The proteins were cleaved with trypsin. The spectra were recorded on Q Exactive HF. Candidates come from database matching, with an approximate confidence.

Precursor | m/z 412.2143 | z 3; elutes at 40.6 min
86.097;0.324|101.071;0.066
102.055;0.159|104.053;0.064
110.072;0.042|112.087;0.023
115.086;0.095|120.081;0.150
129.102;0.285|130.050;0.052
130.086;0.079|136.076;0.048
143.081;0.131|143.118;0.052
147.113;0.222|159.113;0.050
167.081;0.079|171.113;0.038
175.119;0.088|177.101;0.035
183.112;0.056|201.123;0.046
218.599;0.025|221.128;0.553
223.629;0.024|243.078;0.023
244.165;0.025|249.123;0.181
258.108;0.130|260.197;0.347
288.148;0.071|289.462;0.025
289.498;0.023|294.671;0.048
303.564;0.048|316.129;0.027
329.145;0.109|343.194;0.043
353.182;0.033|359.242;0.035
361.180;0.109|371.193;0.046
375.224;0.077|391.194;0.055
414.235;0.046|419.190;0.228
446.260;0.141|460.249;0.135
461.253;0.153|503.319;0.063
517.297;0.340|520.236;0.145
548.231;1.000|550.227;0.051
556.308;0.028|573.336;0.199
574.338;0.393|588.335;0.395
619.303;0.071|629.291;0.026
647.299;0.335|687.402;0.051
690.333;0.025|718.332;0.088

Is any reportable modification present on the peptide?
No, there is none to report.

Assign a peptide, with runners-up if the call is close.
RMMEVAAADIK - 0.99

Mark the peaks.
147.11 y1
260.20 y2
375.22 y3
446.26 y4
517.30 y5
588.34 y6
294.67 y6(2+)
687.40 y7
288.15 b2
419.19 b3
548.23 b4
647.30 b5
718.33 b6
129.10 y1-H2O
130.09 y1-NH3
629.29 b5-H2O
391.19 a3
520.24 a4
619.30 a5
115.09 int AA-CO
143.08 int AA
143.12 int VA-CO
171.11 int VA
258.11 int AAD
329.15 int AAAD
371.19 int EVAA
86.10 Imm-L/I
102.06 Imm-E
104.05 Imm-M
112.09 Imm-R-NH3

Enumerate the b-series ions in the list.
b2, b3, b4, b5 and b6.

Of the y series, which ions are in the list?
y1, y2, y3, y4, y5, y6 and y7.